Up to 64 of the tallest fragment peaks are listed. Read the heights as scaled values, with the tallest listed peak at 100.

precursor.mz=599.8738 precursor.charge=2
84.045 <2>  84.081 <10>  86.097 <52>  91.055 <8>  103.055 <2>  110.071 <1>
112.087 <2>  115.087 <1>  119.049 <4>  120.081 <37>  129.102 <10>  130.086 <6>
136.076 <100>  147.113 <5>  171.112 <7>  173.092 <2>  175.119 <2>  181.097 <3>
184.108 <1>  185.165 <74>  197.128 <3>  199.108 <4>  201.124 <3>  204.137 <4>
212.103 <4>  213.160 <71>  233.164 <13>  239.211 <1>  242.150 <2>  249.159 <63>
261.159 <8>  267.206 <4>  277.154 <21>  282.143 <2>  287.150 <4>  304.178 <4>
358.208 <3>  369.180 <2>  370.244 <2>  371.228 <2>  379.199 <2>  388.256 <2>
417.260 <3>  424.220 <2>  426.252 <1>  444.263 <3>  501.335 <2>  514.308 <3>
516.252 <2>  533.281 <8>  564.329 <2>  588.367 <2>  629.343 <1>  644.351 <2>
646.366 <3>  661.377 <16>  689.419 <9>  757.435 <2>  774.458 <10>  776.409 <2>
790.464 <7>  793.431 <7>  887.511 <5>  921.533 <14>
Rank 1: VLVPTTSIQLK
How sure: 99%
Next best: -
Mods: none
Chemical formula: C55H99N13O16
Monoisotopic mass: 1197.7333 Da
Share of listed intensity explained: 42%
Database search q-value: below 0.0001
Protein's organism: Priestia megaterium
Precursor neutral mass: 1197.733 Da
Identified fragments: 185.165 a2, 213.160 b2, 86.097 immonium L/I, 921.533 b9-18, 84.081 immonium K-17, 129.102 y1-18, 689.419 y6, 790.464 y7, 130.086 y1-17, 147.113 y1, 887.511 y8, 444.263 y8(2+), 371.228 y3-17, 84.045 immonium Q-17, 370.244 y3-18, 501.335 y4, 588.367 y5, 388.256 y3

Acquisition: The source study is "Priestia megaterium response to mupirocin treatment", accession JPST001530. organism=Priestia megaterium NBRC 15308 = ATCC 14581. Sample conditions: strain: NBRC 15308 (ATCC 14581). Protein cleavage by trypsin. Recorded on Q Exactive.